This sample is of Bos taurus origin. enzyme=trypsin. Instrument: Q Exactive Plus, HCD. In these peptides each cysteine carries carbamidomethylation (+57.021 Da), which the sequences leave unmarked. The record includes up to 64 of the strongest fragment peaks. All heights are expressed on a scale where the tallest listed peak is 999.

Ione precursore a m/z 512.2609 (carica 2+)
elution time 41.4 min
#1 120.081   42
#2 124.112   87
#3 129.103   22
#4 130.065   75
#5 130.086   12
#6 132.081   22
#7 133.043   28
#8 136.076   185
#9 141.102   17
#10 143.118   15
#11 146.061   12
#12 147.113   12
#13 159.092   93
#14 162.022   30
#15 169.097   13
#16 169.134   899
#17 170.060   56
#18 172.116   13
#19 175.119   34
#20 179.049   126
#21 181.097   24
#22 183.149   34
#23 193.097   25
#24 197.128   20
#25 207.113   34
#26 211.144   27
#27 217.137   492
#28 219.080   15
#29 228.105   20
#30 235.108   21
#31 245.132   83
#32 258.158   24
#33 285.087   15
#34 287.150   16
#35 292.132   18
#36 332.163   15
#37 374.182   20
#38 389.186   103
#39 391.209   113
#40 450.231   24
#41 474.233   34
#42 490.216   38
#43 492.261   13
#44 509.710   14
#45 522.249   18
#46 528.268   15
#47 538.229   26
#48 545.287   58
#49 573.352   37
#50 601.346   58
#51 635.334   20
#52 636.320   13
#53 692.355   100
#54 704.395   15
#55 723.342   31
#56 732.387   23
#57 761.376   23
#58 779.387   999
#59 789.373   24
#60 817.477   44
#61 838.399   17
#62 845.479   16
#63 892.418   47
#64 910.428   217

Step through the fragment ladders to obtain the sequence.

Precursor at m/z 512.2609 and 2+, hence neutral mass 1022.507 Da.

y series, C-terminal residue first, counted from water plus a proton (19.018):
y1 179.049: +160.031 = C(+57.02)
y2 292.132: +113.083 = L/I
y3 389.186: +97.054 = P
y4 545.287: +156.101 = R
y5 692.355: +147.068 = F
y6 779.387: +87.032 = S
y7 910.428: +131.041 = M
Last y ion to whole peptide (MH+): 113.09 = L/I

b series, read from the N-terminus, starting from a proton (1.007):
b2 245.132: +244.125 = a gap that may be F + P, or L/I + M (this step gives no order)
b3 332.163: +87.031 = S
b5 635.334: +303.171 = a gap that may be F + R (this step gives no order)
b6 732.387: +97.053 = P
The last b ion falls 273.12 short of MH+ minus water, which corresponds to a gap that may be C(+57.02) + L/I, or S + W (this step gives no order)

The matching sequence is LMSFRPIC, which has a calculated mass of 1022.504 Da. Telling L from I takes more than these masses.

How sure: near certain
Ion assignments: 179.049 -> y1; 292.132 -> y2; 389.186 -> y3; 545.287 -> y4; 692.355 -> y5; 779.387 -> y6; 910.428 -> y7; 245.132 -> b2; 332.163 -> b3; 635.334 -> b5; 732.387 -> b6; 761.376 -> y6-H2O; 892.418 -> y7-H2O; 217.137 -> a2; 704.395 -> a6; 183.149 -> internal PI-CO; 207.113 -> internal SF-CO; 211.144 -> internal PI; 219.080 -> internal MS; 235.108 -> internal SF; 391.209 -> internal SFR; 522.249 -> internal MSFR; 120.081 -> imm. F; 133.043 -> imm. C(cam)